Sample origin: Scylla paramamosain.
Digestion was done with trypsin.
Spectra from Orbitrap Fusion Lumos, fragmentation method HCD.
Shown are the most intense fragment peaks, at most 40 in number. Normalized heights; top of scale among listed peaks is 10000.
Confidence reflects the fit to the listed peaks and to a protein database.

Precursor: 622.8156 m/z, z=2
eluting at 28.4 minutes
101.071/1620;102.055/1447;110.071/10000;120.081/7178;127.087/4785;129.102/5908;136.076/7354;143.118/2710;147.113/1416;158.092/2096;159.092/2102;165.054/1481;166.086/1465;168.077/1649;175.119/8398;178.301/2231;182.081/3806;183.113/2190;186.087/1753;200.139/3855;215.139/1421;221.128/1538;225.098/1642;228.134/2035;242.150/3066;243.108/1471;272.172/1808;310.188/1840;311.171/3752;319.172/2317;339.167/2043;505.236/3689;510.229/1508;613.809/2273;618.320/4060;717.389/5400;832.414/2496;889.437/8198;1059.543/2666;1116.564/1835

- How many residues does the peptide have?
  Length: 13 residues.

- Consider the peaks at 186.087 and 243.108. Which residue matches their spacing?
  That is a gap of 57.021, so it matches glycine (G) (residue mass 57.021).

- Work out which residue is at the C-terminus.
  That is arginine (R).

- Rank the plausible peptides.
  QGGIGDVLGEGSR [0.99]

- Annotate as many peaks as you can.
  a1 (101.07) | imm. E (102.06) | a2 (158.09) | b2-H2O (168.08) | y1 (175.12) | b2 (186.09) | b3-H2O (225.10) | GGI internal (228.13) | b3 (243.11) | y3 (319.17) | b4-NH3 (339.17) | y5 (505.24) | b6-H2O (510.23) | precursor-H2O(2+) (613.81) | y6 (618.32) | y7 (717.39) | y8 (832.41) | y9 (889.44) | y11 (1059.54) | y12 (1116.56)

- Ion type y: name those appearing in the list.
  y1, y3, y5, y6, y7, y8, y9, y11 and y12.

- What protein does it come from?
  Dystrophin (O3P69_020309, A0AAW0SKF8), residues 356 to 368.